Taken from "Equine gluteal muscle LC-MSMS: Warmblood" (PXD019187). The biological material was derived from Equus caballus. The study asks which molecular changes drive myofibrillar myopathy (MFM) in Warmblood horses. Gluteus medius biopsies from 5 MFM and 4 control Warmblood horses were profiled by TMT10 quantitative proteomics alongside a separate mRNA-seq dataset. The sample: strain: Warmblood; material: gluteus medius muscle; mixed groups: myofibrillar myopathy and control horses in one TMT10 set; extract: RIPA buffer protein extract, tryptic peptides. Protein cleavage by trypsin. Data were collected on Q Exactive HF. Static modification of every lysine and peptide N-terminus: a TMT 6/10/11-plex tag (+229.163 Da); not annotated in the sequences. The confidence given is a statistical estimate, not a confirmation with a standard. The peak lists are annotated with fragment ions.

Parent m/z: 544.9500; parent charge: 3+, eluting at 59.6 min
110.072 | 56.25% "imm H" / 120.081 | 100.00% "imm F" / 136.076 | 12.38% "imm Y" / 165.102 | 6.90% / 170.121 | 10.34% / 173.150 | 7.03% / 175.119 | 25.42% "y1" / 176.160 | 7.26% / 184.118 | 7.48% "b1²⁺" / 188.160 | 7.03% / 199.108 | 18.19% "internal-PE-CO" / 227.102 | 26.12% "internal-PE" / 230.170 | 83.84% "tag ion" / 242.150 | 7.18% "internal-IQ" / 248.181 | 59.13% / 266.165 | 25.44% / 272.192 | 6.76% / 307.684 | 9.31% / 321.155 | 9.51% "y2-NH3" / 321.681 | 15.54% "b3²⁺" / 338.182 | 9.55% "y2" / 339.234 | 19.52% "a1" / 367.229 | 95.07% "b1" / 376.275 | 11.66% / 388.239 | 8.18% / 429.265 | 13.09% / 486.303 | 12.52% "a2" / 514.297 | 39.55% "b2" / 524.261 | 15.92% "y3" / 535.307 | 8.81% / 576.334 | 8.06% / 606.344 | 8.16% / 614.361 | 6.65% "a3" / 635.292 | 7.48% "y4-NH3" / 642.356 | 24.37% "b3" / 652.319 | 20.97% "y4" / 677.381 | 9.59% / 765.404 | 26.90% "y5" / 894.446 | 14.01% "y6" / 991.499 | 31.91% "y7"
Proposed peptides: {"HFQPEIQWYR": "99%"}
Modified residues: only the fixed ones
Theoretical neutral mass: 1631.8412 Da
Explained intensity: 77%
Bonds covered: 9 of 9
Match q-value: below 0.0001
Protein: Myomesin-1 (MYOM1, A0A9L0SLX0)
Observed mass: 1631.828 Da
Stretches of unproven order: none